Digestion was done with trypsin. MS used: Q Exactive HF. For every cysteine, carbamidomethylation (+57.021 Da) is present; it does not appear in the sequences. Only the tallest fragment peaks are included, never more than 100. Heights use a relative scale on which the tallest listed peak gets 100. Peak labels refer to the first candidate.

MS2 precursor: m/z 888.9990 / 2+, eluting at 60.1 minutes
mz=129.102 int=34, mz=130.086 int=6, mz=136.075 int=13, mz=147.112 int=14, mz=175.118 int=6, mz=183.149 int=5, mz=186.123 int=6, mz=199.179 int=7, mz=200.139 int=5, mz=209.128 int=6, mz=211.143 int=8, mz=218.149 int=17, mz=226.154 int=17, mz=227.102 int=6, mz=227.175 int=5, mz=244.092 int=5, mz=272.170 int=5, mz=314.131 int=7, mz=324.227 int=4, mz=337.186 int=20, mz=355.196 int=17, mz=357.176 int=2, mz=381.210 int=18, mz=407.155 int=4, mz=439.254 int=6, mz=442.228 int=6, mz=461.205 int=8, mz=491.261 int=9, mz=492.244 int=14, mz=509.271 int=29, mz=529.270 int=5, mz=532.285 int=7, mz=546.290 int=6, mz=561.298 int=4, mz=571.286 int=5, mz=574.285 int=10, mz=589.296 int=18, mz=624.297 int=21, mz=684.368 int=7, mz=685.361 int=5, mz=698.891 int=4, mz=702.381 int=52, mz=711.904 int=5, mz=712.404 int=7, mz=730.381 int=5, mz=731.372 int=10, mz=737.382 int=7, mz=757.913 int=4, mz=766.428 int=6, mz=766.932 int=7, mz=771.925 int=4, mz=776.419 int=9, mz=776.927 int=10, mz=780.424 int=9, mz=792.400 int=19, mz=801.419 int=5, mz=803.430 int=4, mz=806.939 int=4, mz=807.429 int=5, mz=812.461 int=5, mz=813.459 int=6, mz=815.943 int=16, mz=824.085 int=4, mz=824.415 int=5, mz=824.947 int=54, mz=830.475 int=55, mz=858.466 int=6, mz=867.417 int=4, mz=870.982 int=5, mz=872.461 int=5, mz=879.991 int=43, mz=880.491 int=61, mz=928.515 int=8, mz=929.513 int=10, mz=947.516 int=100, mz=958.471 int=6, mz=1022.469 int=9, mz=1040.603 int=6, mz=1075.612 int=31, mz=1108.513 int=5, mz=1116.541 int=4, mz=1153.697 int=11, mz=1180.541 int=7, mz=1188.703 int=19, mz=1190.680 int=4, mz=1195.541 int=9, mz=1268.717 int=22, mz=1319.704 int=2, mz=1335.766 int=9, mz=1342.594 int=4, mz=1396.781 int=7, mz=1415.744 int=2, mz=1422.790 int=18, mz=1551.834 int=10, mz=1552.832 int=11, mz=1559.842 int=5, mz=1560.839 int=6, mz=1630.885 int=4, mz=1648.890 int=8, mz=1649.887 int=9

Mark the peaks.
147.112 (y1 +K), 218.149 (y2 +A), 381.210 (y3 +Y), 509.271 (y4 +Q), 624.297 (y5 +D), 737.382 (y6 +I), 947.516 (y8 +PL), 1075.612 (y9 +K), 1188.703 (y10 +L), 1335.766 (y11 +F), 1422.790 (y12 +S), 711.904 (y12²⁺), 1551.834 (y13 +E), 776.419 (y13²⁺), 1648.890 (y14 +P), 824.947 (y14²⁺), 226.154 (b2 +KP), 355.196 (b3 +E), 442.228 (b4 +S), 589.296 (b5 +F), 702.381 (b6 +L), 830.475 (b7 +K), 1040.603 (b9 +PL), 1153.697 (b10 +I), 1268.717 (b11 +D), 1396.781 (b12 +Q), 698.891 (b12²⁺), 1559.842 (b13 +Y), 780.424 (b13²⁺), 1630.885 (b14 +A), 815.943 (b14²⁺), 129.102 (y1-H2O), 130.086 (y1-NH3), 200.139 (y2-H2O), 491.261 (y4-H2O), 492.244 (y4-NH3), 929.513 (y8-H2O), 209.128 (b2-NH3), 337.186 (b3-H2O), 571.286 (b5-H2O), 684.368 (b6-H2O), 812.461 (b7-H2O), 806.939 (b14-H2O²⁺), 807.429 (b14-NH3²⁺), 561.298 (a5), 879.991 (prec-H2O²⁺), 880.491 (prec-NH3²⁺), 183.149 (internal PL-CO), 199.179 (internal LI-CO), 211.143 (internal PL), 227.102 (internal PE), 227.175 (internal LI), 244.092 (internal DQ), 314.131 (internal PES), 324.227 (internal PLI), 357.176 (internal IDQ), 407.155 (internal DQY), 439.254 (internal PLID), 461.205 (internal PESF), 574.285 (internal PESFL), 136.075 (imm Y), 712.404 (y12²⁺ 13C), 776.927 (y13²⁺ 13C), 813.459 (b7-H2O 13C), 1552.832 (y13 13C), 1560.839 (b13 13C), 1649.887 (y14 13C)

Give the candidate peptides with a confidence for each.
KPESFLKPLIDQYAK
ID confidence: firm, 99%
Could also be: none found

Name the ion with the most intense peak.
The m/z 947.516 peak is y8, meaning the last 8 residues (PLIDQYAK), charge 1+.

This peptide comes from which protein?
non-specific serine/threonine protein kinase (A0A7M7T6N7), residues 2096 to 2110 (shared; other genes: 9).

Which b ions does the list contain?
b2, b3, b4, b5, b6, b7, b9, b10, b11, b12, b13 and b14.

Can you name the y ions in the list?
y1, y2, y3, y4, y5, y6, y8, y9, y10, y11, y12, y13 and y14.